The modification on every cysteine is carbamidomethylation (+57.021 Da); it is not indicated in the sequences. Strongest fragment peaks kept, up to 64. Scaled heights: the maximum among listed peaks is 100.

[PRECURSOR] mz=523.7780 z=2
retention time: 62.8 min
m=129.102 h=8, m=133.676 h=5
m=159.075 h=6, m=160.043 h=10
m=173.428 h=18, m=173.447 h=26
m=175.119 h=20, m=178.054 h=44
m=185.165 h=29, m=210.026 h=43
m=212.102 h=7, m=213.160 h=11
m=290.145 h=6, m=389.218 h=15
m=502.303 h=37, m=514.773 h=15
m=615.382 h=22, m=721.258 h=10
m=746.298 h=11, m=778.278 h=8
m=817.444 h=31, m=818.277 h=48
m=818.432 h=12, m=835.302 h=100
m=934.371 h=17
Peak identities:
175.119 y1
212.102 b2-18
290.145 y2
389.218 y3
502.303 y4
514.773 precursor-18^2
615.382 y5
817.444 y7
Proposed sequence: QTSDILVDR
Probability correct: 99%
Molecular formula: C43H75N13O17
Precursor mass error: +1.0 ppm
Bond coverage: 6 of 8
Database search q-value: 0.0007
Protein: PAS domain-containing serine/threonine-protein kinase (Pask, Q8CEE6)
Protein's organism: Mus musculus

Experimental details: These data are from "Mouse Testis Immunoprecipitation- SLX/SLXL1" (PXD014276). The sample was sourced from Mus musculus. Experimental condition: material: testis lysate; treatment: SLX/SLXL1 antibody immunoprecipitation. The digesting enzyme was trypsin. The peptide ions were fragmented by HCD.